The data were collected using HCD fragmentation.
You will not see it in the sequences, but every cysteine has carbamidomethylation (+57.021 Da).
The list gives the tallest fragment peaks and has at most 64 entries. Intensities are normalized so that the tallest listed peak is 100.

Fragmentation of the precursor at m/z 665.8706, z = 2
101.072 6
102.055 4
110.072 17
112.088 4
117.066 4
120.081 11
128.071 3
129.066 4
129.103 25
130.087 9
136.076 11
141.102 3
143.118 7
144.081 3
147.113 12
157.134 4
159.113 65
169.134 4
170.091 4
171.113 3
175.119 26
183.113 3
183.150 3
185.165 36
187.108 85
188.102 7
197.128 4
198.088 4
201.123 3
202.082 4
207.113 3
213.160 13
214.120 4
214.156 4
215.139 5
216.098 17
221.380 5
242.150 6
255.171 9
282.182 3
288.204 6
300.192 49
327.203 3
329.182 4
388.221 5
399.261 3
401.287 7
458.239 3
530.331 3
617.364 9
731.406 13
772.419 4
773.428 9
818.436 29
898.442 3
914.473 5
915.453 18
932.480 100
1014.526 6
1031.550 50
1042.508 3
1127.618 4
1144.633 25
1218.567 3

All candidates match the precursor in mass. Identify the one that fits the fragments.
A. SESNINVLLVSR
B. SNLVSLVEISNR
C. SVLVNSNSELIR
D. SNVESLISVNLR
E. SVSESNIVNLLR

Answer: C

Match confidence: 99%
Ion assignments: imm(E) 102.055 | imm(R-NH3) 112.088 | a2 159.113 | y1 175.119 | int VL-CO 185.165 | b2 187.108 | int NS 202.082 | int VL 213.160 | int VN 214.120 | b3-H2O 282.182 | y2 288.204 | b3 300.192 | int LVN 327.203 | b4 399.261 | y3 401.287 | y4 530.331 | y5 617.364 | y6 731.406 | y7 818.436 | y8-H2O 914.473 | y8-NH3 915.453 | y8 932.480 | y9-NH3 1014.526 | y9 1031.550 | y10 1144.633